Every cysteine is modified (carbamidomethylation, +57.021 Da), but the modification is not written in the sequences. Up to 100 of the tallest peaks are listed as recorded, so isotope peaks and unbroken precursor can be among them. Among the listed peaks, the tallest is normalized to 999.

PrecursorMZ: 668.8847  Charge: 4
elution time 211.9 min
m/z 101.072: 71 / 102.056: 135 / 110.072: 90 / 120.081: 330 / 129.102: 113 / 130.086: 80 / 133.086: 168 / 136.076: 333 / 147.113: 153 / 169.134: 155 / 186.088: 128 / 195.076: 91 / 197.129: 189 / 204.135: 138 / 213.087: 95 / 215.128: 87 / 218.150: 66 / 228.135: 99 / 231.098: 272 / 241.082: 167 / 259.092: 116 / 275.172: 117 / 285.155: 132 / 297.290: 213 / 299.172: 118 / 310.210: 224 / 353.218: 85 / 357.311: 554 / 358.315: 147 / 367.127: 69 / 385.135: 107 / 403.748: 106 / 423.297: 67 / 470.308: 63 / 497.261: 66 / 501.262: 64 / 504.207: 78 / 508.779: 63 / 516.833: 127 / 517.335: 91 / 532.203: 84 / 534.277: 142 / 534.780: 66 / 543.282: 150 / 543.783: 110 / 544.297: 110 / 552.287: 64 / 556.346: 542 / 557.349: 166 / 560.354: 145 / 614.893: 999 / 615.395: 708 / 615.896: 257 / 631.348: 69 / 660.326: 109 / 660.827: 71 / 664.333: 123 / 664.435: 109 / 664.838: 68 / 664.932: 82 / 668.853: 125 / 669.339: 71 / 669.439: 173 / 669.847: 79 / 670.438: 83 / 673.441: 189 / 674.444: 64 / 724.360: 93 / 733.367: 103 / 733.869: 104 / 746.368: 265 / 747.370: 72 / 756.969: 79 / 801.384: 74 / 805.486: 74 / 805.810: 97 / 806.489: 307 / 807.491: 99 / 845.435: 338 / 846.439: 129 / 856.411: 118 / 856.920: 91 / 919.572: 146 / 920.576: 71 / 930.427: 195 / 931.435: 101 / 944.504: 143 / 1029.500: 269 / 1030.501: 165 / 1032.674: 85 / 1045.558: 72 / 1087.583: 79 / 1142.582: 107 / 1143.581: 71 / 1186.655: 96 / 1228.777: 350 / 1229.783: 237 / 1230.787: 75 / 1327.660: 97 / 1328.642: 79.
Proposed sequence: EESGFLREVLNAVPVLLHIPALAGK (prob. 0.99)
Mods: none | Formula: C123H202N32O34 | Theoretical neutral mass: 2671.5061 Da | Precursor mass error: +1.3 ppm | Share of listed intensity explained: 63% | Cleavages seen: 11 of 24 | Species: Homo sapiens
Identified fragments: a1 at 102.056, immonium H at 110.072, immonium F at 120.081, y1-H2O at 129.102, y1-NH3 at 130.086, y1 at 147.113, int VP-CO at 169.134, int NA at 186.088, int VP at 197.129, y2 at 204.135, int LN at 228.135, a2 at 231.098, b2-H2O at 241.082, b2 at 259.092, y3 at 275.172, int NAV at 285.155, int LNA at 299.172, int PVL at 310.210, int PALA at 353.218, b4-H2O at 385.135, y8^2 at 403.748, int PVLL at 423.297, y10^2 at 516.833, y10^2 M+1 at 517.335, b5-H2O at 532.203, y6 at 556.346, y6 M+1 at 557.349, int PVLLH at 560.354, y12^2 at 614.893, y12^2 M+1 at 615.395, y12^2 M+2 at 615.896, b12-H2O^2 at 664.333, y13^2 at 664.435, b12-H2O^2 M+1 at 664.838, y13^2 M+1 at 664.932, int PVLLHI at 673.441, int PVLLHI M+1 at 674.444, y15^2 at 756.969, b7-H2O at 801.384, y23^3 at 805.486, y8 at 806.489, y8 M+1 at 807.491, y9 at 919.572, y9 M+1 at 920.576, b8-H2O at 930.427, b8-H2O M+1 at 931.435, b9-H2O at 1029.500, b9-H2O M+1 at 1030.501, b10-H2O at 1142.582, b10-H2O M+1 at 1143.581, y12 at 1228.777, y12 M+1 at 1229.783, y12 M+2 at 1230.787, b12-H2O at 1327.660, b12-NH3 at 1328.642

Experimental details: The sample material stems from Homo sapiens. The sample: method: Q Exactive, LC-MS/MS. Digested with trypsin. Acquired with HCD fragmentation.